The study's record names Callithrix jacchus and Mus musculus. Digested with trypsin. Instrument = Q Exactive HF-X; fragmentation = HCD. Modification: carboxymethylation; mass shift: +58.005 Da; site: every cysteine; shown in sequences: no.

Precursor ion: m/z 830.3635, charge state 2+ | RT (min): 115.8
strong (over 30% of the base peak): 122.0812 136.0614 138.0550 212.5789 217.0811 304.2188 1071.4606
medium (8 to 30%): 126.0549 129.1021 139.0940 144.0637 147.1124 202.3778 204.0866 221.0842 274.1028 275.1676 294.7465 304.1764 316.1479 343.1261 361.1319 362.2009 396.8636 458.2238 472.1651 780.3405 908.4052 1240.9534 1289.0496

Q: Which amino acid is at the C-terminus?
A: Lysine [K].

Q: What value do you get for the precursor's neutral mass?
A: Taking the proton mass 1.00728 off the m/z and then multiplying by 2 gives 1658.712 Da.

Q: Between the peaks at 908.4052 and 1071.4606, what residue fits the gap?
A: The two peaks differ by 163.0554; this matches tyrosine (Y), residue mass 163.0633.

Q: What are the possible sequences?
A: SGESEVYQM[Oxidation]GDVSQK (confidence 0.99)

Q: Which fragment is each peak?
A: 147.1124 [y1 +K] | 275.1676 [y2 +Q] | 362.2009 [y3 +S] | 780.3405 [y7] | 908.4052 [y8 +Q] | 1071.4606 [y9 +Y] | 274.1028 [b3 +SGE] | 361.1319 [b4 +S] | 129.1021 [y1-H2O] | 343.1261 [b4-H2O] | 472.1651 [b5-H2O] | 316.1479 [SEV internal]

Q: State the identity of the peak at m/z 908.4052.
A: The peak at m/z 908.4052 is assigned to y8, which represents the last 8 residues (QMGDVSQK), charge 1+.

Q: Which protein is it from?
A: Single-stranded DNA-binding protein, mitochondrial (SSBP1, F6UY73, Callithrix jacchus), residues 65 to 79.